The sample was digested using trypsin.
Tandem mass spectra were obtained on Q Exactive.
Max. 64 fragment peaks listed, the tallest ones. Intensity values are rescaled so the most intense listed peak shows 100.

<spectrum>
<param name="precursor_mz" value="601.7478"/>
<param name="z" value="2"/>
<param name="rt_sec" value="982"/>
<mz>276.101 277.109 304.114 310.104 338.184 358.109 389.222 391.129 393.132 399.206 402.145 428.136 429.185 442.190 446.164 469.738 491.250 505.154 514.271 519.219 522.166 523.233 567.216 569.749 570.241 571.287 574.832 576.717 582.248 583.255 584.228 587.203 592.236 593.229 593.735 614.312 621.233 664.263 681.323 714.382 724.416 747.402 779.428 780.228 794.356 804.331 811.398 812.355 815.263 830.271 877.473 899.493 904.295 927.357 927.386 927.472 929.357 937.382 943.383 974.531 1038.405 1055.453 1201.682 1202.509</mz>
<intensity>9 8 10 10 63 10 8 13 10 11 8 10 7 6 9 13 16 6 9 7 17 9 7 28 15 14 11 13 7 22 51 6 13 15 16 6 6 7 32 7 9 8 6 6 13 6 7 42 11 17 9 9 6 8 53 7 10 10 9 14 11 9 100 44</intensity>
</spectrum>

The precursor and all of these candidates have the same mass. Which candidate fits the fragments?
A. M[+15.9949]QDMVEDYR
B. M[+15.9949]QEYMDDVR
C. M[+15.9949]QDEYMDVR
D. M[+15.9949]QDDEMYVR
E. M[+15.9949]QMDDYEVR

M[+15.9949]QDMVEDYR, choice A.

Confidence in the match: 99%
What each peak is:
338.184  y(2)
582.248  y(4)
681.323  y(5)
812.355  y(6)
927.386  y(7)
1055.453  y(8)
276.101  b(2)
391.129  b(3)
522.166  b(4)
621.233  b(5)
794.356  y(6)-H2O
1038.405  y(8)-NH3
519.219  y(8)-H2O++
593.229  parent-NH3++
593.735  parent-NH3++ M+1